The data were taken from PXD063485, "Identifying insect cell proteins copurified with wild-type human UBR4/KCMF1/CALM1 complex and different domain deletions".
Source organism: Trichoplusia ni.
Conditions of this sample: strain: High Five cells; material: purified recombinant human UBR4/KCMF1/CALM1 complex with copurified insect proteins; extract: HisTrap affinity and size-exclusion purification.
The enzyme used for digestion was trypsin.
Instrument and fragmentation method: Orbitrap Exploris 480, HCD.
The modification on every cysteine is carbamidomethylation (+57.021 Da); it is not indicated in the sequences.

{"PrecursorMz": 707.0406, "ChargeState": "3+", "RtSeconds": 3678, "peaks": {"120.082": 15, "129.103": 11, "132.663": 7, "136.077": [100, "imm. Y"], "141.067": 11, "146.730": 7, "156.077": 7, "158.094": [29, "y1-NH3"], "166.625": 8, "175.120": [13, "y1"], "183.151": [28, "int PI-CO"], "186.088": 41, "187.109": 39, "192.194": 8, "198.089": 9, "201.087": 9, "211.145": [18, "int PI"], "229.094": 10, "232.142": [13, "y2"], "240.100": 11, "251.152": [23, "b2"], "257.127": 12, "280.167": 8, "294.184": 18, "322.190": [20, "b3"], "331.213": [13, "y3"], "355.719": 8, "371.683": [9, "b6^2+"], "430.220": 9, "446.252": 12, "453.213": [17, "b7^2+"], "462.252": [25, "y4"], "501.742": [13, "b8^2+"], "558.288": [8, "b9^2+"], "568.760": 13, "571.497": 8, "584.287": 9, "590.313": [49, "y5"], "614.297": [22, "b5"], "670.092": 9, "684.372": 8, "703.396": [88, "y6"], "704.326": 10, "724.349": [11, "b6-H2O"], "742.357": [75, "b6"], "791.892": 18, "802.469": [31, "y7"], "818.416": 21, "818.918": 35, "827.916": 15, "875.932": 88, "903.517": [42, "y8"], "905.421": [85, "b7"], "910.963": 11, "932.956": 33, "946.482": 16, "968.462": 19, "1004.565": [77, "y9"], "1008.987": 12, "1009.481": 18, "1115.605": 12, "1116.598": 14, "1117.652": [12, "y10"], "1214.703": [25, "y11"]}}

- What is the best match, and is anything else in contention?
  {"LHAYEQYPITTVLQMVGR": 0.99}

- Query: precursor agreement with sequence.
  From the calculated m/z, 707.0383, an error of +3.2 ppm follows.

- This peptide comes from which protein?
  U5 small nuclear ribonucleoprotein 200 kDa helicase (LOC113505650, A0A7E5WTU0), residues 1676 to 1693.

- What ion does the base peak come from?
  m/z 136.077 is labelled imm. Y, which refers to the immonium ion of tyrosine.

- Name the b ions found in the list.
  b2, b3, b5, b6, b7, b8 and b9.